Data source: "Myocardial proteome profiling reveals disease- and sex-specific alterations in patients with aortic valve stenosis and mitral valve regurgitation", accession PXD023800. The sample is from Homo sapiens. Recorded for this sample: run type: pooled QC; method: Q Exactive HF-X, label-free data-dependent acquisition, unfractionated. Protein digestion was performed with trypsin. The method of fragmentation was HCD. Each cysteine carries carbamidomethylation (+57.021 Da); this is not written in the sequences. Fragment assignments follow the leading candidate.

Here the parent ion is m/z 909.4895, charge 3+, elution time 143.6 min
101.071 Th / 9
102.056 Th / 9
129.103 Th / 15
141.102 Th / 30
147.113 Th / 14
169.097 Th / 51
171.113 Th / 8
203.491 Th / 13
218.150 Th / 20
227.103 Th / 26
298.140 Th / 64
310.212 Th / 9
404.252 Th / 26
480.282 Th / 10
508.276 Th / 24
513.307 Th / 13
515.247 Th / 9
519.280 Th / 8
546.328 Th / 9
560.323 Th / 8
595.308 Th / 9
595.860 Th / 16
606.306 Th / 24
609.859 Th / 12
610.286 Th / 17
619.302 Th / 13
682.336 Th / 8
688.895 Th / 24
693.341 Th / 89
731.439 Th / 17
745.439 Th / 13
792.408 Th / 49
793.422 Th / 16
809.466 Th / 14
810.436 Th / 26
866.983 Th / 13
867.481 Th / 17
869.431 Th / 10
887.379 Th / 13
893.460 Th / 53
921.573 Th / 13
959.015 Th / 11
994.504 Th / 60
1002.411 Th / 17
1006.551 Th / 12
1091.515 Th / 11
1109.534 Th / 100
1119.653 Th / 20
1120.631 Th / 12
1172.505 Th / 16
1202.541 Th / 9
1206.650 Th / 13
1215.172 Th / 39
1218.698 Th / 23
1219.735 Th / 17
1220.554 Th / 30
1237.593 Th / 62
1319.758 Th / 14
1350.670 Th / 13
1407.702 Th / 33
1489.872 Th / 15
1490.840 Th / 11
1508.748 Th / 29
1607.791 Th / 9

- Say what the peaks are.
  147.11 y(1); 218.15 y(2); 404.25 y(4); 519.28 y(5); 606.31 y(6); 693.34 y(7); 792.41 y(8); 893.46 y(9); 994.50 y(10); 1109.53 y(11); 1237.59 y(12); 619.30 y(12)++; 1350.67 y(13); 1407.70 y(14); 1508.75 y(15); 959.02 y(19)++; 1215.17 y(24)++; 169.10 b(2); 298.14 b(3); 508.28 b(5); 595.31 b(6); 682.34 b(7); 810.44 b(8); 1006.55 b(10); 1119.65 b(11); 560.32 b(11)++; 1218.70 b(12); 609.86 b(12)++; 1319.76 b(13); 688.90 b(14)++; 1489.87 b(15); 745.44 b(15)++; 809.47 b(16)++; 866.98 b(17)++; 129.10 y(1)-H2O; 1091.52 y(11)-H2O; 1220.55 y(12)-NH3; 610.29 y(12)-H2O++; 1206.65 y(24)-NH3++; 141.10 a(2); 480.28 a(5); 171.11 internal-GL; 227.10 internal-PE; 310.21 internal-PVI; 513.31 internal-PISSK; 101.07 imm. Q; 102.06 imm. E; 867.48 b(17)++ M+1

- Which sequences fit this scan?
  APEPISSKPVIVTGLQDTTVSSDSVAK (prob. 0.99)

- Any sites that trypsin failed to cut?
  Zero missed sites.

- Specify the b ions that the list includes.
  b2, b3, b5, b6, b7, b8, b10, b11, b12, b13, b14, b15, b16 and b17.

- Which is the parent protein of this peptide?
  Titin (TTN, Q8WZ42), residues 33771 to 33797.